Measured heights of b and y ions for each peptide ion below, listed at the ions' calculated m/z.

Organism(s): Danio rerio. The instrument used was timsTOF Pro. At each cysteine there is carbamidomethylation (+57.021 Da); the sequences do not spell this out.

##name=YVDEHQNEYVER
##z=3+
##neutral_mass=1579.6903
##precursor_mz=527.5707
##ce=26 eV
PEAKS
#1 566.293/1000 y4
#2 659.787/724 y10++
#3 304.162/506 y2
#4 695.336/506 y5
#5 537.752/483 y8++
#6 508.209/437 b8++
#7 709.321/414 y11++
#8 403.230/310 y3
#9 809.379/299 y6
#10 644.267/276 b5
#11 937.437/126 y7

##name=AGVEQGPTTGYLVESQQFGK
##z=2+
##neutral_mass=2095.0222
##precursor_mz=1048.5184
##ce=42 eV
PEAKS
#1 204.134/1000 y2
#2 542.257/928 b6
#3 607.320/639 y5
#4 1198.610/530 y10
#5 898.427/518 b10
#6 694.352/482 y6
#7 922.463/470 y8
#8 351.203/446 y3
#9 1174.574/446 b12
#10 740.357/410 b8
#11 479.261/398 y4
#12 1035.547/398 y9
#13 357.177/325 b4
#14 1061.490/301 b11
#15 485.235/289 b5
#16 823.394/229 y7
#17 841.405/157 b9
#18 1255.632/108 y11
#19 1457.727/108 y13

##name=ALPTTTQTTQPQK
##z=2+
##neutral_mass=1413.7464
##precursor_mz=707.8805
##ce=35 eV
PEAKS
#1 830.437/1000 y7
#2 1032.532/952 y9
#3 372.224/865 y3
#4 702.378/711 y6
#5 1043.537/519 b10
#6 484.277/471 b5
#7 601.330/442 y5
#8 500.283/385 y4
#9 713.383/375 b7
#10 931.484/346 y8
#11 1230.632/327 y11
#12 814.431/240 b8
#13 1133.580/221 y10
#14 282.181/135 b3
#15 585.324/87 b6

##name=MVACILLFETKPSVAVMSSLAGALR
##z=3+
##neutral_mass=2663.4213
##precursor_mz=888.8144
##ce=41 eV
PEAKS
#1 679.877/1000 y14++
#2 487.299/921 y5
#3 302.153/619 b3
#4 416.262/540 y4
#5 801.436/540 b7
#6 1358.746/487 y14
#7 462.184/474 b4
#8 774.447/421 y8
#9 794.448/329 y16++
#10 989.514/329 b18++
#11 688.352/276 b6
#12 743.924/263 y15++
#13 1045.588/263 y20++
#14 905.487/145 y9
#15 1004.556/132 y10
#16 932.503/118 y18++